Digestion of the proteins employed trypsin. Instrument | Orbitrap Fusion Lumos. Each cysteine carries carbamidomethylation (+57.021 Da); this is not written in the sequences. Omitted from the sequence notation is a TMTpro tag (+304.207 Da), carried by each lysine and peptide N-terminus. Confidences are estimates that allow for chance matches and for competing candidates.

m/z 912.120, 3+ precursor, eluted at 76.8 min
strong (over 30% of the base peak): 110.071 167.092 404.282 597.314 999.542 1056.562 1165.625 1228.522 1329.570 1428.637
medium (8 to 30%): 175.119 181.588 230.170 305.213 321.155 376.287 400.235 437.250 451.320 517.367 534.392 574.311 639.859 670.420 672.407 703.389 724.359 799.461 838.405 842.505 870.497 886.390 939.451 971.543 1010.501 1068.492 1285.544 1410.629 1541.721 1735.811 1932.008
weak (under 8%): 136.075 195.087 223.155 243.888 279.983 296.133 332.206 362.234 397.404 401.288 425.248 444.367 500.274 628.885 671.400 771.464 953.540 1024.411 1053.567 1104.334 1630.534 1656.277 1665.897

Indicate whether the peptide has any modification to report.
Yes, namely oxidation on H3.

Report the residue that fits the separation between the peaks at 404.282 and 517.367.
It works out to 113.085, which fits leucine or isoleucine (L/I) (residue mass 113.084).

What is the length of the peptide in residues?
21 residues in total.

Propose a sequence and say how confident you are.
VLH(+15.99)EAEGHIVTCETNTGEVYR (90%)

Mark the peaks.
110.071 immonium H
136.075 immonium Y
167.092 internal GH-28
175.119 y1
195.087 internal GH
305.213 tag ion
321.155 y2-17
376.287 a1
400.235 b4^2
404.282 b1
437.250 y3
500.274 b6^2
517.367 b2
597.314 b8^2
670.420 b3
703.389 b10^2
724.359 y6
771.464 a4
799.461 b4
838.405 y7
842.505 a5
870.497 b5
939.451 y8
971.543 a6
999.542 b6
1056.562 b7
1068.492 y9
1228.522 y10
1329.570 y11
1410.629 y12-18
1428.637 y12
1541.721 y13
1735.811 y15

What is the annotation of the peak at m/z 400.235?
Assignment for m/z 400.235: b4^2, i.e. the first 4 residues (VLHE), charge 2+.

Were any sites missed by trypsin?
None were missed.

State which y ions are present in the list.
y1, y3, y6, y7, y8, y9, y10, y11, y12, y13 and y15.

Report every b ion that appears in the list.
b1, b2, b3, b4, b5, b6, b7, b8 and b10.